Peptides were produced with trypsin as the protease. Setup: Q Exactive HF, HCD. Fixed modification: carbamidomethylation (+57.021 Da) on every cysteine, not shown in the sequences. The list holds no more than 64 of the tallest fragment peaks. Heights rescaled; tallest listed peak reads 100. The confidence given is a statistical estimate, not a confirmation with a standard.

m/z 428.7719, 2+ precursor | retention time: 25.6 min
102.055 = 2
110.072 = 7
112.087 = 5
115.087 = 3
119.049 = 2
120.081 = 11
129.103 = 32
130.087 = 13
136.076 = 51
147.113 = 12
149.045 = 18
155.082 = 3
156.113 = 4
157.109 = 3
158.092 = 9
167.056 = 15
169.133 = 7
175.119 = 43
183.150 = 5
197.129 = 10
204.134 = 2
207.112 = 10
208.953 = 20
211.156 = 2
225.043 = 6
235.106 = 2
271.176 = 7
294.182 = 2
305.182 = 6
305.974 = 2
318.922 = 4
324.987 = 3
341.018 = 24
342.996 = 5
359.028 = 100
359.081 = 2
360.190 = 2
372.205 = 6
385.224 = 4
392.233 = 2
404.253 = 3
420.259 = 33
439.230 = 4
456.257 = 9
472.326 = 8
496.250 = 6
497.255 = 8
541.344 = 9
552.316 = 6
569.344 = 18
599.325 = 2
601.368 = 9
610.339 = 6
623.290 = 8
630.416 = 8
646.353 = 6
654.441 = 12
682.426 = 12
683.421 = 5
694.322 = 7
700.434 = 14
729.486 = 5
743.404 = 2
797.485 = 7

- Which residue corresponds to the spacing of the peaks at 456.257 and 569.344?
  Observed difference: 113.087. Matching residue: leucine or isoleucine (L/I). Residue mass: 113.084.

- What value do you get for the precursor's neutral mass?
  Taking the proton mass 1.00728 off the m/z and then multiplying by 2 gives 855.529 Da.

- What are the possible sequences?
  RVEAILR
Probability: 0.98

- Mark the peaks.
  175.12 -> y1; 472.33 -> y4; 601.37 -> y5; 700.43 -> y6; 385.22 -> b3; 456.26 -> b4; 569.34 -> b5; 682.43 -> b6; 157.11 -> y1-H2O; 158.09 -> y1-NH3; 271.18 -> y2-NH3; 439.23 -> b4-NH3; 552.32 -> b5-NH3; 541.34 -> a5; 420.26 -> precursor-NH3++; 102.06 -> imm. E; 112.09 -> imm. R-NH3

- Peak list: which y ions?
  y1, y4, y5 and y6.

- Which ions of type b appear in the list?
  b3, b4, b5 and b6.